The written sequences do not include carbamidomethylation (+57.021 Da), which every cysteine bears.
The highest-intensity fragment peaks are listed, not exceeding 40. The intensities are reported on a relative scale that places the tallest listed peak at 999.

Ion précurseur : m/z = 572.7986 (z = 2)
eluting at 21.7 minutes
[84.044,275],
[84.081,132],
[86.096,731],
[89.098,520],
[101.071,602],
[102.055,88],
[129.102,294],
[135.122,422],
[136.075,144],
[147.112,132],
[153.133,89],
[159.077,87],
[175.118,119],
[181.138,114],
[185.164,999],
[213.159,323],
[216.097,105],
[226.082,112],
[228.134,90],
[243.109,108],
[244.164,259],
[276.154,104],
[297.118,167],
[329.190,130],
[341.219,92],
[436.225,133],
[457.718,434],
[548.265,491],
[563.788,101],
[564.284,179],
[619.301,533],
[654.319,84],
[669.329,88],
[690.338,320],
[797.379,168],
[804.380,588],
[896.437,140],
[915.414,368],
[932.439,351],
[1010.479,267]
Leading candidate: LVQNAAGSQEK
Probability: 99%
Molecular formula: C47H81N15O18
Theoretical neutral mass: 1143.5884 Da
Neutral mass: 1143.583 Da
Stretches of unproven order: L1-V2, G7-Q9
Peak annotations:
imm E-H2O	84.044
imm K-NH3	84.081
imm L/I	86.096
imm Q	101.071
imm E	102.055
y1-H2O	129.102
y1	147.112
a2	185.164
b2	213.159
internal-SQ	216.097
internal-VQ	228.134
internal-QN	243.109
y2	276.154
b3	341.219
y9-H2O²⁺	457.718
y5	548.265
precursor-H2O²⁺	563.788
precursor-NH3²⁺	564.284
y6	619.301
y7	690.338
y8	804.380
y9-NH3	915.414
y9	932.439

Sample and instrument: The sample derives from Homo sapiens. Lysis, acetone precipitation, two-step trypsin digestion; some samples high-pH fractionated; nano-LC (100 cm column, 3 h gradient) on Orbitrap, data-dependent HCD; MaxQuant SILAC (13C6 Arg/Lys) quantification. Precursor fragmentation: HCD.